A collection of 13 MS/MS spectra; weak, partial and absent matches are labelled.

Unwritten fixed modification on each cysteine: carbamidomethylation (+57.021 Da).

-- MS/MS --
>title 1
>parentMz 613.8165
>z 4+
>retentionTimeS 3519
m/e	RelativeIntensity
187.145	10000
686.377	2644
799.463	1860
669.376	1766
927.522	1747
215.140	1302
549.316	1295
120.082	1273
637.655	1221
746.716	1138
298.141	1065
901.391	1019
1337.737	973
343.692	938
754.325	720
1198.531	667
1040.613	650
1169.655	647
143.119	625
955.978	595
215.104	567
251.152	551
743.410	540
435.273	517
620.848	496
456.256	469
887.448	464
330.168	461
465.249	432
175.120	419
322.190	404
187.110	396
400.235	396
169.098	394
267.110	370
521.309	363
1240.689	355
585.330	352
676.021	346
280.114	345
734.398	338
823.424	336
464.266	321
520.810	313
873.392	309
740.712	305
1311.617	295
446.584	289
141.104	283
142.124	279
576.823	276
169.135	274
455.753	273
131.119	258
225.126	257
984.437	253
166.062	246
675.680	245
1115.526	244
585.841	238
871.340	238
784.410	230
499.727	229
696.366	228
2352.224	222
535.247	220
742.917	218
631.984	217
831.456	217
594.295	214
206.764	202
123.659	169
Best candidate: TLDVIHECFPAELQLHNIFR [99%]
PTMs: only the fixed ones; Share of listed intensity explained: 79%; Order taken from the database: V4-I5, E7-C8
Peak labels:
| m/z | ion |
|---|---|
| 120.08 | immonium F |
| 141.10 | int. PA-CO |
| 169.10 | int. PA |
| 175.12 | y1 |
| 187.11 | int. DV-CO |
| 187.15 | a2 |
| 215.10 | int. DV |
| 215.14 | b2 |
| 251.15 | int. IH |
| 267.11 | int. HE |
| 298.14 | int. PAE |
| 322.19 | y2 |
| 330.17 | b3 |
| 343.69 | y5 2+ |
| 400.24 | y6 2+ |
| 435.27 | y3 |
| 446.58 | y11 3+ |
| 455.75 | y7-NH3 2+ |
| 464.27 | y7 2+ |
| 465.25 | int. DVIH |
| 520.81 | y8 2+ |
| 521.31 | y8 2+ 13C |
| 549.32 | y4 |
| 576.82 | y9-NH3 2+ |
| 585.33 | y9 2+ |
| 620.85 | y10 2+ |
| 637.66 | y15 3+ |
| 669.38 | y11 2+ |
| 686.38 | y5 |
| 734.40 | y12-NH3 2+ |
| 742.92 | y12 2+ |
| 746.72 | y18 3+ |
| 784.41 | y19 3+ |
| 799.46 | y6 |
| 887.45 | y14 2+ |
| 927.52 | y7 |
| 955.98 | y15 2+ |
| 1040.61 | y8 |
| 1115.53 | b9 |
| 1169.66 | y9 |
| 1240.69 | y10 |
| 1337.74 | y11 |

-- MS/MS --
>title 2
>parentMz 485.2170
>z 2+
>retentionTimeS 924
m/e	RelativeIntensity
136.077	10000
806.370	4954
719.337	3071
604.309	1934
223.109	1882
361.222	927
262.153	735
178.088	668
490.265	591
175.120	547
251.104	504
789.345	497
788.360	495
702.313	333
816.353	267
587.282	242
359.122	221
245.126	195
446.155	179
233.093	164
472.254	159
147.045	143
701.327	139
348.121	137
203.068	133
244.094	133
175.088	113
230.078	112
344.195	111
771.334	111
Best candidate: YSDNEVSR [99%]
PTMs: none; Share of listed intensity explained: 96%; Order taken from the database: none
Peak labels:
| m/z | ion |
|---|---|
| 136.08 | immonium Y |
| 175.12 | y1 |
| 203.07 | int. SD |
| 223.11 | a2 |
| 230.08 | int. DN |
| 233.09 | b2-H2O |
| 244.09 | int. NE |
| 245.13 | y2-NH3 |
| 251.10 | b2 |
| 262.15 | y2 |
| 344.20 | y3-NH3 |
| 348.12 | b3-H2O |
| 359.12 | int. DNE |
| 361.22 | y3 |
| 446.16 | int. SDNE |
| 472.25 | y4-H2O |
| 490.27 | y4 |
| 587.28 | y5-NH3 |
| 604.31 | y5 |
| 701.33 | y6-H2O |
| 702.31 | y6-NH3 |
| 719.34 | y6 |
| 788.36 | y7-H2O |
| 789.35 | y7-NH3 |
| 806.37 | y7 |

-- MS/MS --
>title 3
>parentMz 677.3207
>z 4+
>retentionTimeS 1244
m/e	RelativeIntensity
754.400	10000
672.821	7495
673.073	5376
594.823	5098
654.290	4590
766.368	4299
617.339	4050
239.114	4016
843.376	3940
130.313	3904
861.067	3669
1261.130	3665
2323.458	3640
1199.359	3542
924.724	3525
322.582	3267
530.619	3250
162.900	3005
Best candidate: HTTAENNDSEQKYPSHIHQSLNR [60%] / none of these [40%]
Peak labels:
| m/z | ion |
|---|---|
| 239.11 | b2 |
| 594.82 | y10 2+ |
| 617.34 | y5 |
| 654.29 | b6 |
| 672.82 | precursor-H2O 4+ |
| 673.07 | precursor-NH3 4+ |
| 754.40 | y6 |
| 843.38 | b15-NH3 2+ |

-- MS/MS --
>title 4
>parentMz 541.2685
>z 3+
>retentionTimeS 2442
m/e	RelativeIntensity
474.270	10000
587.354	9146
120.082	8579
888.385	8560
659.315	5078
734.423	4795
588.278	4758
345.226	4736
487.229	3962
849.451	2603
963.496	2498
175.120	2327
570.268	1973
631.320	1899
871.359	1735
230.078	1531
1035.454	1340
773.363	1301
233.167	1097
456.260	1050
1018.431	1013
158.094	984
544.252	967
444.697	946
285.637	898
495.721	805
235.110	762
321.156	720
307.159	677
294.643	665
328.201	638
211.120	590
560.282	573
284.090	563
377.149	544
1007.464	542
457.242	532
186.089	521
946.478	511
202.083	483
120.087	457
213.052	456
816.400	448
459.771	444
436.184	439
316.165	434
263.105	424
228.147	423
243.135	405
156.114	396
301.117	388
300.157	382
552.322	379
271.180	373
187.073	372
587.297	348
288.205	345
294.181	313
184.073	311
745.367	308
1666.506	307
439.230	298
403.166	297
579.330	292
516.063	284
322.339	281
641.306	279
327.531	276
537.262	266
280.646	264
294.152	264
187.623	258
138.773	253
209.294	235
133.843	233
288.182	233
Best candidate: ARSGDTANDFIEGLR [99%]
PTMs: none; Share of listed intensity explained: 89%; Order taken from the database: A1-R2, G4-D5
Peak labels:
| m/z | ion |
|---|---|
| 120.08 | immonium F |
| 158.09 | b3 2+ |
| 175.12 | y1 |
| 186.09 | int. AN |
| 187.07 | int. EG |
| 202.08 | int. ND-CO |
| 211.12 | b2-NH3 |
| 228.15 | b2 |
| 230.08 | int. ND |
| 235.11 | b5-H2O 2+ |
| 243.14 | int. IE |
| 263.11 | int. DF |
| 271.18 | y2-NH3 |
| 285.64 | b6-H2O 2+ |
| 288.21 | y2 |
| 294.18 | y5 2+ |
| 294.64 | b6 2+ |
| 300.16 | int. IEG |
| 301.12 | int. AND |
| 321.16 | b7-H2O 2+ |
| 328.20 | y3-NH3 |
| 345.23 | y3 |
| 377.15 | int. NDF |
| 436.18 | b9-NH3 2+ |
| 444.70 | b9 2+ |
| 456.26 | y4-H2O |
| 457.24 | y4-NH3 |
| 474.27 | y4 |
| 487.23 | b5 |
| 560.28 | a6 |
| 570.27 | b6-H2O |
| 587.35 | y5 |
| 588.28 | b6 |
| 631.32 | a7 |
| 641.31 | b7-H2O |
| 659.32 | b7 |
| 734.42 | y6 |
| 745.37 | a8 |
| 773.36 | b8 |
| 849.45 | y7 |
| 871.36 | b9-NH3 |
| 888.39 | b9 |
| 946.48 | y8-NH3 |
| 963.50 | y8 |
| 1007.46 | a10 |
| 1018.43 | b10-NH3 |
| 1035.45 | b10 |

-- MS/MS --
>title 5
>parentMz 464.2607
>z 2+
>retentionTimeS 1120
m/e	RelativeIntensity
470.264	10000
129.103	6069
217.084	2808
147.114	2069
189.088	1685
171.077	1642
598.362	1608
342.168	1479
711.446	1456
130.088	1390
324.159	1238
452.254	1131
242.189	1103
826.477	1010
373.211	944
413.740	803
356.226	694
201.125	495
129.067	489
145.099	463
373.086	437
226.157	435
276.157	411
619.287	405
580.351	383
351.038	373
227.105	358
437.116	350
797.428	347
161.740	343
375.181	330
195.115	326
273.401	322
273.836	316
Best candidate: TDLKPPEK [99%]
PTMs: none; Share of listed intensity explained: 82%; Order taken from the database: none
Peak labels:
| m/z | ion |
|---|---|
| 129.10 | y1-H2O |
| 130.09 | y1-NH3 |
| 147.11 | y1 |
| 189.09 | a2 |
| 195.12 | int. PP |
| 217.08 | b2 |
| 226.16 | int. KP |
| 227.11 | int. PE |
| 242.19 | int. LK |
| 276.16 | y2 |
| 324.16 | int. PPE |
| 356.23 | y6 2+ |
| 373.21 | y3 |
| 413.74 | y7 2+ |
| 452.25 | y4-H2O |
| 470.26 | y4 |
| 580.35 | y5-H2O |
| 598.36 | y5 |
| 711.45 | y6 |
| 826.48 | y7 |

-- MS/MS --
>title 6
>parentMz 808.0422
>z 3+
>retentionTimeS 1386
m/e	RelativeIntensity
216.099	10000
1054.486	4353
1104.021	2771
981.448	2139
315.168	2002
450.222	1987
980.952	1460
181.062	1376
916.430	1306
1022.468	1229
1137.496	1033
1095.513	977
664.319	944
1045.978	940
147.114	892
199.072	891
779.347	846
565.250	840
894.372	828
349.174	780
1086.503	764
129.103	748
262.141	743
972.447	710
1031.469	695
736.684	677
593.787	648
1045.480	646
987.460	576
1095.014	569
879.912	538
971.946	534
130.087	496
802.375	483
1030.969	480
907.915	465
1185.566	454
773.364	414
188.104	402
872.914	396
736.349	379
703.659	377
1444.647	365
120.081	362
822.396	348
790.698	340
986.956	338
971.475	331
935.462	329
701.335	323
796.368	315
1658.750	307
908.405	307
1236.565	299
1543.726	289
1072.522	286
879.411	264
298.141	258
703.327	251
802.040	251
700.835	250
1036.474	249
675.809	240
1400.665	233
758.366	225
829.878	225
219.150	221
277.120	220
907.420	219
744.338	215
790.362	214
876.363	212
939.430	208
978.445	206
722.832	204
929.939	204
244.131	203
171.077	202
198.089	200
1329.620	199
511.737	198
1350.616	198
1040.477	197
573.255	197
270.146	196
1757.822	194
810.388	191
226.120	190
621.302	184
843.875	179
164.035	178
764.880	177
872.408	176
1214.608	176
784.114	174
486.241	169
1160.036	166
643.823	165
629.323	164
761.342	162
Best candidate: SQVFESTRHNVDKDDVDTSDK [99%]
PTMs: none; Share of listed intensity explained: 80%; Order taken from the database: S1-Q2, T7-R8
Peak labels:
| m/z | ion |
|---|---|
| 120.08 | immonium F |
| 129.10 | y1-H2O |
| 130.09 | y1-NH3 |
| 147.11 | y1 |
| 188.10 | a2 |
| 198.09 | b2-H2O |
| 199.07 | b2-NH3 |
| 216.10 | b2 |
| 244.13 | y2-H2O |
| 262.14 | y2 |
| 277.12 | int. FE |
| 298.14 | b3-NH3 |
| 315.17 | b3 |
| 349.17 | y3 |
| 450.22 | y4 |
| 511.74 | y9 2+ |
| 565.25 | y5 |
| 593.79 | b10 2+ |
| 664.32 | y6 |
| 675.81 | y12 2+ |
| 700.84 | b12 2+ |
| 701.34 | b12 2+ 13C |
| 703.33 | y18 3+ |
| 703.66 | y18 3+ 13C |
| 736.35 | y19 3+ |
| 736.68 | y19 3+ 13C |
| 744.34 | y13 2+ |
| 764.88 | b13 2+ |
| 802.04 | precursor-H2O 3+ |
| 802.38 | precursor-NH3 3+ |
| 822.40 | b14 2+ |
| 872.91 | y15 2+ |
| 876.36 | y8-H2O |
| 879.91 | b15 2+ |
| 894.37 | y8 |
| 907.42 | y16-H2O 2+ |
| 907.92 | y16-NH3 2+ |
| 916.43 | y16 2+ |
| 935.46 | b8 |
| 971.95 | y17-H2O 2+ |
| 972.45 | y17-NH3 2+ |
| 978.45 | b17-NH3 2+ |
| 980.95 | y17 2+ |
| 981.45 | y17 2+ 13C |
| 986.96 | b17 2+ |
| 987.46 | b17 2+ 13C |
| 1022.47 | y9 |
| 1045.48 | y18-H2O 2+ |
| 1045.98 | y18-NH3 2+ |
| 1054.49 | y18 2+ |
| 1072.52 | b9 |
| 1095.01 | y19-H2O 2+ |
| 1095.51 | y19-NH3 2+ |
| 1104.02 | y19 2+ |
| 1137.50 | y10 |
| 1236.57 | y11 |
| 1350.62 | y12 |
| 1400.67 | b12 |

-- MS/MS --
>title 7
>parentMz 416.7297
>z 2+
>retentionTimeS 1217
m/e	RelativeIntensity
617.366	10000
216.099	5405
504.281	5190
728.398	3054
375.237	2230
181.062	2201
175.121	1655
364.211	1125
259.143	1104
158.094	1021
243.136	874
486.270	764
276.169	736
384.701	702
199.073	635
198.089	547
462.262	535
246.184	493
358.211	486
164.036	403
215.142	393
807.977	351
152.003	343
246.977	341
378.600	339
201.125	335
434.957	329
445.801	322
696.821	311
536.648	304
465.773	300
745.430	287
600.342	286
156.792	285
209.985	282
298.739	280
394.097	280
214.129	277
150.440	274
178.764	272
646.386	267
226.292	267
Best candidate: SQIEVTR [99%]
PTMs: none; Share of listed intensity explained: 79%; Order taken from the database: none
Peak labels:
| m/z | ion |
|---|---|
| 158.09 | y1-NH3 |
| 175.12 | y1 |
| 198.09 | b2-H2O |
| 199.07 | b2-NH3 |
| 201.13 | int. VT |
| 215.14 | int. IE-CO |
| 216.10 | b2 |
| 243.14 | int. IE |
| 259.14 | y2-NH3 |
| 276.17 | y2 |
| 358.21 | y3-NH3 |
| 364.21 | y6-H2O 2+ |
| 375.24 | y3 |
| 486.27 | y4-H2O |
| 504.28 | y4 |
| 600.34 | y5-NH3 |
| 617.37 | y5 |
| 728.40 | y6-NH3 |
| 745.43 | y6 |

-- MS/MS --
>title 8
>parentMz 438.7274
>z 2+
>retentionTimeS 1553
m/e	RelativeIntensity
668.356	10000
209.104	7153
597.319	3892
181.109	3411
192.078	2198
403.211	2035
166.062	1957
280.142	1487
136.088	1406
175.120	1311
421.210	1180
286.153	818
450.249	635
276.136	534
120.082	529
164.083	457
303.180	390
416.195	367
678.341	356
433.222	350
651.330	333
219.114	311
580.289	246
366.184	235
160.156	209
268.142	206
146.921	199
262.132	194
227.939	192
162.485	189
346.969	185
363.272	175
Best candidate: AHAFFQR [99%]
PTMs: none; Share of listed intensity explained: 78%; Order taken from the database: none
Peak labels:
| m/z | ion |
|---|---|
| 120.08 | immonium F |
| 175.12 | y1 |
| 181.11 | a2 |
| 209.10 | b2 |
| 219.11 | int. AF |
| 262.13 | b3-H2O |
| 276.14 | int. FQ |
| 280.14 | b3 |
| 286.15 | y2-NH3 |
| 303.18 | y2 |
| 366.18 | int. AFF |
| 403.21 | y6 2+ |
| 433.22 | y3-NH3 |
| 450.25 | y3 |
| 580.29 | y4-NH3 |
| 597.32 | y4 |
| 651.33 | y5-NH3 |
| 668.36 | y5 |

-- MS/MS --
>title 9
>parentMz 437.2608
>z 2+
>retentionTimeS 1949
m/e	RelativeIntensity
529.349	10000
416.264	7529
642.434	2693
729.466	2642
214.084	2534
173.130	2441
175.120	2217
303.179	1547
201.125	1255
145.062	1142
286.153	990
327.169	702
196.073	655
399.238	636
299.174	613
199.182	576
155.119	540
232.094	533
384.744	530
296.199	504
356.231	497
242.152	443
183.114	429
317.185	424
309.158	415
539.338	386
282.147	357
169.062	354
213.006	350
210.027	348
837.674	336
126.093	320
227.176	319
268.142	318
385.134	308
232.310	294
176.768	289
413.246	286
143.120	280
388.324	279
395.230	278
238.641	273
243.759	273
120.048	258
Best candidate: GSSLLLQR [99%]
PTMs: none; Share of listed intensity explained: 81%; Order taken from the database: G1-S2
Peak labels:
| m/z | ion |
|---|---|
| 145.06 | b2 |
| 173.13 | int. SL-CO |
| 175.12 | y1 |
| 183.11 | int. SL-H2O |
| 199.18 | int. LL-CO |
| 201.13 | int. SL |
| 214.08 | b3-H2O |
| 227.18 | int. LL |
| 232.09 | b3 |
| 242.15 | int. LQ |
| 286.15 | y2-NH3 |
| 303.18 | y2 |
| 327.17 | b4-H2O |
| 356.23 | y6-H2O 2+ |
| 399.24 | y3-NH3 |
| 416.26 | y3 |
| 529.35 | y4 |
| 642.43 | y5 |
| 729.47 | y6 |

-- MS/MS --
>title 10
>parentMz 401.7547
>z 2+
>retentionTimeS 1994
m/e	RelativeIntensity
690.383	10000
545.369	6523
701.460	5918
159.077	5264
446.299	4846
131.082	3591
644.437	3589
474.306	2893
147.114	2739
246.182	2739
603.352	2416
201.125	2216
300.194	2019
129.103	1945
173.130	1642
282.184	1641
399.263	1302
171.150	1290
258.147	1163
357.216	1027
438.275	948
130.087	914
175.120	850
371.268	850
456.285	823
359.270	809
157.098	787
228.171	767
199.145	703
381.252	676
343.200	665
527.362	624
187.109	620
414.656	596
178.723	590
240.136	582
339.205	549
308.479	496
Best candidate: TGVVSLVK [99%]
PTMs: none; Share of listed intensity explained: 73%; Order taken from the database: none
Peak labels:
| m/z | ion |
|---|---|
| 129.10 | y1-H2O |
| 130.09 | y1-NH3 |
| 131.08 | a2 |
| 147.11 | y1 |
| 157.10 | int. GV |
| 159.08 | b2 |
| 171.15 | int. VV-CO |
| 173.13 | int. SL-CO |
| 187.11 | int. VS |
| 199.15 | int. VV |
| 201.13 | int. SL |
| 228.17 | y2-H2O |
| 240.14 | b3-H2O |
| 246.18 | y2 |
| 258.15 | b3 |
| 282.18 | int. VSL-H2O |
| 300.19 | int. VSL |
| 339.21 | b4-H2O |
| 343.20 | int. GVVS |
| 357.22 | b4 |
| 359.27 | y3 |
| 399.26 | int. VVSL |
| 446.30 | y4 |
| 527.36 | y5-H2O |
| 545.37 | y5 |
| 644.44 | y6 |
| 701.46 | y7 |

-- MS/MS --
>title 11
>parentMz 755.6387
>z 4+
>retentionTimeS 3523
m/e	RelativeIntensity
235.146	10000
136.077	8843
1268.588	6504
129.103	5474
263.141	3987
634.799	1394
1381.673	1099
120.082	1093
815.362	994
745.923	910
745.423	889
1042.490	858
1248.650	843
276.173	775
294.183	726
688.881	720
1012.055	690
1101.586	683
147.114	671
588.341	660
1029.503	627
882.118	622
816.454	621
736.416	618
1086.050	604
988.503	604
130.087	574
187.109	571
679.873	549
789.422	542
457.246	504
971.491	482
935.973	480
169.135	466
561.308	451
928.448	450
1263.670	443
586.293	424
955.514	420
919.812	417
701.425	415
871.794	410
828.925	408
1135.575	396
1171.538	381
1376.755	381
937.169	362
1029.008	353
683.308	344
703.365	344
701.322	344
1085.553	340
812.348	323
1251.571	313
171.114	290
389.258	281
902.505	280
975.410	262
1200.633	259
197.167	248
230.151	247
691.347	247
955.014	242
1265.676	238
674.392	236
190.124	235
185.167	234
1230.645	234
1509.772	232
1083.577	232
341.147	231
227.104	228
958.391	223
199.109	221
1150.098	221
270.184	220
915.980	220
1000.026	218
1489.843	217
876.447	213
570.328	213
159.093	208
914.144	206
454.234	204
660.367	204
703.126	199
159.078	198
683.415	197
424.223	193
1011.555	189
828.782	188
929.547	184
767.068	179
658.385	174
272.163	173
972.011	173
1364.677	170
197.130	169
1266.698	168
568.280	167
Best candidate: YVIGTSTKIDLGDFKLPENLNDEYFK [99%]
PTMs: none; Share of listed intensity explained: 72%; Order taken from the database: Y1-V2, G4-K8, L11-D13
Peak labels:
| m/z | ion |
|---|---|
| 120.08 | immonium F |
| 129.10 | y1-H2O |
| 130.09 | y1-NH3 |
| 136.08 | immonium Y |
| 147.11 | y1 |
| 159.08 | int. GT |
| 171.11 | int. IG |
| 199.11 | int. PE-CO |
| 227.10 | int. PE |
| 230.15 | int. TK |
| 235.15 | a2 |
| 263.14 | b2 |
| 270.18 | int. VIG |
| 272.16 | int. IGT |
| 276.17 | y2-H2O |
| 294.18 | y2 |
| 341.15 | int. PEN |
| 389.26 | int. FKL |
| 454.23 | int. LPEN |
| 457.25 | y3 |
| 568.28 | y4-H2O |
| 586.29 | y4 |
| 634.80 | y10 2+ |
| 683.31 | y5-H2O |
| 691.35 | y11 2+ |
| 701.32 | y5 |
| 815.36 | y6 |
| 828.93 | y13 2+ |
| 882.12 | y23 3+ |
| 919.81 | y24 3+ |
| 928.45 | y7 |
| 971.49 | y16 2+ |
| 1029.01 | y17 2+ |
| 1029.50 | y17 2+ 13C |
| 1042.49 | y8 |
| 1085.55 | y18 2+ |
| 1086.05 | y18 2+ 13C |
| 1171.54 | y9 |
| 1251.57 | y10-NH3 |
| 1268.59 | y10 |
| 1381.67 | y11 |
| 1509.77 | y12 |

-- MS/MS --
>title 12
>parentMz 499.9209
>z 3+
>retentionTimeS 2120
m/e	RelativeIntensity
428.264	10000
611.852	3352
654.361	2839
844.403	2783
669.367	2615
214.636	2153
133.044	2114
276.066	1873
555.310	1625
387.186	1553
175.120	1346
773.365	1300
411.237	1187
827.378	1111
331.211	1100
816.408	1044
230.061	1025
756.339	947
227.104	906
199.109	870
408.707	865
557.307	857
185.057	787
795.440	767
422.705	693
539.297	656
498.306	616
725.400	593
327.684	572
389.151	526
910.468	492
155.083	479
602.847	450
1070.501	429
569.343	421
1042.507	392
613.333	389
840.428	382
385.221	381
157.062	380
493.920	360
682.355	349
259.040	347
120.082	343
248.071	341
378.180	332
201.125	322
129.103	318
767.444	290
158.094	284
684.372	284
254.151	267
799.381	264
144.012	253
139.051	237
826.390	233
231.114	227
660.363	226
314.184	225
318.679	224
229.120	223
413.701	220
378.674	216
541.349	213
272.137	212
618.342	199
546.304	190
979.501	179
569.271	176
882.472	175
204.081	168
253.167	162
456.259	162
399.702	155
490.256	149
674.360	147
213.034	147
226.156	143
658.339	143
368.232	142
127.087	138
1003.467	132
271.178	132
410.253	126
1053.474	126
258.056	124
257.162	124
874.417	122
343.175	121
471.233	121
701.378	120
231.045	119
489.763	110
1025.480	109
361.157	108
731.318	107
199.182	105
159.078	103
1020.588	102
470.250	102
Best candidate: CDLLRDAPEPGVR [99%]
PTMs: only the fixed ones; Share of listed intensity explained: 83%; Order taken from the database: L4-R5, G11-V12
Peak labels:
| m/z | ion |
|---|---|
| 127.09 | int. PG-CO |
| 133.04 | a1 |
| 155.08 | int. PG |
| 158.09 | y1-NH3 |
| 175.12 | y1 |
| 199.11 | int. PE-CO |
| 201.13 | int. DL-CO |
| 214.64 | y4 2+ |
| 227.10 | int. PE |
| 229.12 | int. DL |
| 248.07 | a2 |
| 254.15 | int. PGV |
| 257.16 | y2-NH3 |
| 258.06 | b2-H2O |
| 272.14 | int. RD |
| 276.07 | b2 |
| 314.18 | y3-NH3 |
| 318.68 | y6-H2O 2+ |
| 327.68 | y6 2+ |
| 331.21 | y3 |
| 343.18 | int. RDA |
| 361.16 | a3 |
| 378.18 | b6-H2O 2+ |
| 378.67 | b6-NH3 2+ |
| 385.22 | int. LRD |
| 387.19 | b6 2+ |
| 389.15 | b3 |
| 410.25 | y4-H2O |
| 411.24 | y4-NH3 |
| 413.70 | b7-H2O 2+ |
| 422.71 | b7 2+ |
| 428.26 | y4 |
| 456.26 | int. LRDA |
| 471.23 | b8 2+ |
| 489.76 | y9-H2O 2+ |
| 490.26 | y9-NH3 2+ |
| 493.92 | precursor-H2O 3+ |
| 498.31 | int. DLLR |
| 539.30 | y5-H2O |
| 546.30 | y10-H2O 2+ |
| 555.31 | y10 2+ |
| 557.31 | y5 |
| 602.85 | y11-H2O 2+ |
| 611.85 | y11 2+ |
| 654.36 | y6 |
| 658.34 | b5 |
| 660.36 | y12-H2O 2+ |
| 669.37 | y12 2+ |
| 725.40 | y7 |
| 756.34 | b6-NH3 |
| 773.37 | b6 |
| 816.41 | a7 |
| 826.39 | b7-H2O |
| 827.38 | b7-NH3 |
| 840.43 | y8 |
| 844.40 | b7 |
| 979.50 | y9-NH3 |
| 1042.51 | a9 |
| 1053.47 | b9-NH3 |
| 1070.50 | b9 |

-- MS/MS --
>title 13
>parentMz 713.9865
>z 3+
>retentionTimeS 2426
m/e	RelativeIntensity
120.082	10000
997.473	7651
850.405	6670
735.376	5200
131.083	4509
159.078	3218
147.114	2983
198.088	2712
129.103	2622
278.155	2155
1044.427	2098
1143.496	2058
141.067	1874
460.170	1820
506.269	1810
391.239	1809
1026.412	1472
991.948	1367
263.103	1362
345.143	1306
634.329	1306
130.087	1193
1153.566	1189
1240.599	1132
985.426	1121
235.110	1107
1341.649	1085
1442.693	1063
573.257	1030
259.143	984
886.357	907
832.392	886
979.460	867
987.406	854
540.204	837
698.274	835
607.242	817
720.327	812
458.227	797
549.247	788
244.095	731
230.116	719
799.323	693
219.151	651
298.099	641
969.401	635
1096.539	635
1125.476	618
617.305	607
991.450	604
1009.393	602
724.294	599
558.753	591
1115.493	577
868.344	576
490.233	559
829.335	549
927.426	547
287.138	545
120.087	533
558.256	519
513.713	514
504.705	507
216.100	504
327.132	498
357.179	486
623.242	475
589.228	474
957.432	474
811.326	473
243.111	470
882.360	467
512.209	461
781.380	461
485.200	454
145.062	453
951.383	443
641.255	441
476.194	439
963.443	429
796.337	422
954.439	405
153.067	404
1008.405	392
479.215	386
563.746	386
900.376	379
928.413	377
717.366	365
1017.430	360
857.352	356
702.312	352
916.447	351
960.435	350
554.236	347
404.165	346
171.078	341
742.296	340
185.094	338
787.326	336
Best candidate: GTGANCHTTSGVFDTQDLMK [99%]
PTMs: only the fixed ones; Share of listed intensity explained: 80%; Order taken from the database: G1-T2, N5-H7
Peak labels:
| m/z | ion |
|---|---|
| 120.08 | immonium F |
| 129.10 | y1-H2O |
| 130.09 | y1-NH3 |
| 131.08 | a2 |
| 141.07 | b2-H2O |
| 145.06 | int. SG |
| 147.11 | y1 |
| 159.08 | b2 |
| 198.09 | b3-H2O |
| 216.10 | b3 |
| 230.12 | int. TQ |
| 235.11 | int. FD-CO |
| 243.11 | int. GAN |
| 244.10 | int. QD |
| 259.14 | a4 |
| 263.10 | int. FD |
| 278.16 | y2 |
| 287.14 | b4 |
| 298.10 | int. CH |
| 327.13 | int. DTQ-H2O |
| 345.14 | int. DTQ |
| 357.18 | int. QDL |
| 391.24 | y3 |
| 458.23 | int. TQDL |
| 460.17 | int. DTQD |
| 485.20 | b10-H2O 2+ |
| 490.23 | y8-H2O 2+ |
| 506.27 | y4 |
| 513.71 | b11-H2O 2+ |
| 617.31 | y5-NH3 |
| 634.33 | y5 |
| 698.27 | b7 |
| 717.37 | y6-H2O |
| 735.38 | y6 |
| 781.38 | y14-H2O 2+ |
| 799.32 | b8 |
| 832.39 | y7-H2O |
| 850.41 | y7 |
| 882.36 | b9-H2O |
| 900.38 | b9 |
| 927.43 | y16 2+ |
| 969.40 | b10-H2O |
| 979.46 | y8-H2O |
| 987.41 | b10 |
| 991.45 | y18 2+ |
| 991.95 | y18 2+ 13C |
| 997.47 | y8 |
| 1026.41 | b11-H2O |
| 1044.43 | b11 |
| 1096.54 | y9 |
| 1115.49 | a12 |
| 1125.48 | b12-H2O |
| 1143.50 | b12 |
| 1153.57 | y10 |
| 1240.60 | y11 |
| 1341.65 | y12 |
| 1442.69 | y13 |

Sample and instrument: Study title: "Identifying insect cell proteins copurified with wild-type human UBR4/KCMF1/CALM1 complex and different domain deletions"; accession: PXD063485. Species: Trichoplusia ni. The sample: strain: High Five cells; material: purified recombinant human UBR4/KCMF1/CALM1 complex with copurified insect proteins; extract: HisTrap affinity and size-exclusion purification. The proteins underwent trypsin digestion. Measured on Orbitrap Exploris 480 (HCD).